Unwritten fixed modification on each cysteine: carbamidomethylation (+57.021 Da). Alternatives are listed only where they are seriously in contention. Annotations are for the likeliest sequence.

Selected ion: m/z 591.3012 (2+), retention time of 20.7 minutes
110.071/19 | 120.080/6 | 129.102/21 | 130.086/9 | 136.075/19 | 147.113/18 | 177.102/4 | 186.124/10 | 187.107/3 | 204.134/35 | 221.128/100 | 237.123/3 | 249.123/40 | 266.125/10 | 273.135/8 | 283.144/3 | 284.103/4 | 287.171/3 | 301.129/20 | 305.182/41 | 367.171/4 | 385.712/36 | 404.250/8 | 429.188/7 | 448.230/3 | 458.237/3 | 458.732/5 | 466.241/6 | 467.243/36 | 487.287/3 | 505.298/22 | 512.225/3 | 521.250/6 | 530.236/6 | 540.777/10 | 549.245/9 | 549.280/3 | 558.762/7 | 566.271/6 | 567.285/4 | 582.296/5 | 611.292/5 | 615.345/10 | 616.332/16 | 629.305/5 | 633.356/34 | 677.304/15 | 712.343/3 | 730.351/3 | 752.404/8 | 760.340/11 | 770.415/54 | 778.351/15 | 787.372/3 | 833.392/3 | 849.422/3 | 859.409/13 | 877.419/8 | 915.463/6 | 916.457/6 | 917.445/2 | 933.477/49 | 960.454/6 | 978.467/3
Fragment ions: 110.07 (immonium H); 120.08 (immonium F); 129.10 (y1-H2O); 130.09 (y1-NH3); 136.08 (immonium Y); 147.11 (y1); 186.12 (y2-H2O); 187.11 (y2-NH3); 204.13 (y2); 221.13 (a2); 249.12 (b2); 266.13 (int HQ); 273.14 (int YH-CO); 287.17 (y3-H2O); 301.13 (int YH); 305.18 (y3); 367.17 (int HQT); 385.71 (y7++); 404.25 (y4); 429.19 (int YHQ); 458.24 (y8-H2O++); 458.73 (y8-NH3++); 466.24 (int HQTV); 467.24 (y8++); 487.29 (y5-H2O); 505.30 (y5); 521.25 (a4); 530.24 (int YHQT); 540.78 (y9++); 549.25 (b4); 582.30 (prec-H2O++); 615.35 (y6-H2O); 616.33 (y6-NH3); 633.36 (y6); 677.30 (b5); 752.40 (y7-H2O); 760.34 (b6-H2O); 770.42 (y7); 778.35 (b6); 849.42 (a7); 859.41 (b7-H2O); 877.42 (b7); 915.46 (y8-H2O); 916.46 (y8-NH3); 933.48 (y8); 960.45 (b8-H2O); 978.47 (b8)
Shortlist:
1. TFYHQTVTGK 0.99
Modified residues: none; Molecular formula: C54H80N14O16; Calculated mass: 1180.5877 Da; Precursor error: +0.1 ppm; Cleavages seen: 9 of 9; Protein match: Peptidase family M1, membrane alanine aminopeptidase (Fjoh_2867, A5FFZ0); Position in protein: 444-453

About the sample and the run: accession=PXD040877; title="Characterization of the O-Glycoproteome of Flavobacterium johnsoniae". Biological source: Flavobacterium johnsoniae UW101. Proteins were proteolysed with trypsin. Instrument used: Orbitrap Fusion Lumos.